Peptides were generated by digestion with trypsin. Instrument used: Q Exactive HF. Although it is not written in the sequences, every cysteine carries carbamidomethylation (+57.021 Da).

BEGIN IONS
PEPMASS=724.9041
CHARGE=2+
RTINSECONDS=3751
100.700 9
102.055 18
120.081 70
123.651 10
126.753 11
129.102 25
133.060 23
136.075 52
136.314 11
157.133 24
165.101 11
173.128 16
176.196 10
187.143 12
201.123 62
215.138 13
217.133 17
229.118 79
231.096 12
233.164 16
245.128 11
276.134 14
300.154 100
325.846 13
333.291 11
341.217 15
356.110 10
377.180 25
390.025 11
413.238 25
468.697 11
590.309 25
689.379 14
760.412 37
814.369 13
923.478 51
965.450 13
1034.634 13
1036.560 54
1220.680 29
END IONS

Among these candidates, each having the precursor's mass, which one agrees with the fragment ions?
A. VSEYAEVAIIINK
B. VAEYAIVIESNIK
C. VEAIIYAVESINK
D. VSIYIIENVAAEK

Select C (VEAIIYAVESINK). The number of matched b and y ions is 0 for A, 2 for B, 9 for C and 0 for D.

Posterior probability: 0.99
Fragment assignments: 102.055 imm. E | 129.102 y1-H2O | 136.075 imm. Y | 201.123 a2 | 229.118 b2 | 300.154 b3 | 413.238 b4 | 590.309 y5 | 689.379 b6 | 760.412 b7 | 923.478 y8 | 1036.560 y9 | 1220.680 y11